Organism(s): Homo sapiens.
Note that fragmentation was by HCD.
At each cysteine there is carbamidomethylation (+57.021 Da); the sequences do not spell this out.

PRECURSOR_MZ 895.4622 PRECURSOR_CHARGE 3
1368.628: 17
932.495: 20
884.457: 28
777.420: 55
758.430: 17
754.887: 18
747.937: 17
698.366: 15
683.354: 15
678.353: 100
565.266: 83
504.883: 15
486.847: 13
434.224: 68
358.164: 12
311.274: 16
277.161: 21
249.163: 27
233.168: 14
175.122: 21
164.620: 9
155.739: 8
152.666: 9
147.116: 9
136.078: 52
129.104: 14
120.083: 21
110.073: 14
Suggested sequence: [Acetyl]-RRIPIHNEDITYDELVLMMQR
Probability: 0.90
Mods: acetylation on the N-terminus
Formula: C116H190N34O35S2
Matched intensity: 56%
Protein match: Protein TFG (TFG, Q92734)
Location: 22-42
Organism: Homo sapiens
Order not fixed by the main ion series: R1-L15, M19-Q20
Peaks accounted for: y1 at 175.12, y3 at 434.22, y4 at 565.27, y5 at 678.35, y6 at 777.42, internal EDI at 358.16, Imm-H at 110.07, Imm-Y at 136.08